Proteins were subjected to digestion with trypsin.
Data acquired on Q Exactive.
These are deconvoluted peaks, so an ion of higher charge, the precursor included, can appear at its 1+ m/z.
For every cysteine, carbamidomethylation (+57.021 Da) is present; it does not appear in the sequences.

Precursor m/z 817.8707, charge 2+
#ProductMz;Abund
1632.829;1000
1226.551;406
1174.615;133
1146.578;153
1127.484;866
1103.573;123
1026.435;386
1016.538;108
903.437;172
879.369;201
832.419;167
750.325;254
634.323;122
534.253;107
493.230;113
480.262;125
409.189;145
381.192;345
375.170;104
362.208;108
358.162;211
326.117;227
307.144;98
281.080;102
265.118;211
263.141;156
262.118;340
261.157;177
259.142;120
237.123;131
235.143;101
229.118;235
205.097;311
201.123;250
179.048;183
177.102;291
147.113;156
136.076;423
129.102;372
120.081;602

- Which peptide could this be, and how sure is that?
    GFGFVTFESENSADK, 99%

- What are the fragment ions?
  {"F immonium": 120.081, "y(1)-H2O": 129.102, "y(1)": 147.113, "a(2)": 177.102, "int. VT": 201.123, "b(2)": 205.097, "b(3)": 262.118, "a(4)": 381.192, "b(4)": 409.189, "y(5)": 534.253, "y(7)": 750.325, "y(8)": 879.369, "y(9)": 1026.435, "y(10)": 1127.484, "y(11)": 1226.551}